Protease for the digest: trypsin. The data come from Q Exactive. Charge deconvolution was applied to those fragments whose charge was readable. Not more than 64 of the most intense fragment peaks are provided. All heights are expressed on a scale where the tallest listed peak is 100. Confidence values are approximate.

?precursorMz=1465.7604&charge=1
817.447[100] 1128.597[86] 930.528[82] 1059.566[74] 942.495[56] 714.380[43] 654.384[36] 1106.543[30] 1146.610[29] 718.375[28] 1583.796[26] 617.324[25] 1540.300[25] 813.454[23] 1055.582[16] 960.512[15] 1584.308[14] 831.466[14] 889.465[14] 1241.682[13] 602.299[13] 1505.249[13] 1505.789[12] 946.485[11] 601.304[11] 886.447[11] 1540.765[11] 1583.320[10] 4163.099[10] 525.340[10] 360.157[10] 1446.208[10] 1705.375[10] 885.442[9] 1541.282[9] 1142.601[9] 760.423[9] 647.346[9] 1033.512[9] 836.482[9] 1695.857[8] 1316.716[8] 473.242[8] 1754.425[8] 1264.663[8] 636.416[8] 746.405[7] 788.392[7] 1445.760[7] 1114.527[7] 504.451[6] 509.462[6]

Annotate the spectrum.
525.340	b6
654.384	b7
817.447	b8
930.528	b9
1059.566	b10
1128.597	b11-H2O
1146.610	b11
1241.682	b12-H2O
1316.716	b13

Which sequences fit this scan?
- AVAVIAEYLESLGM (prob. 0.99)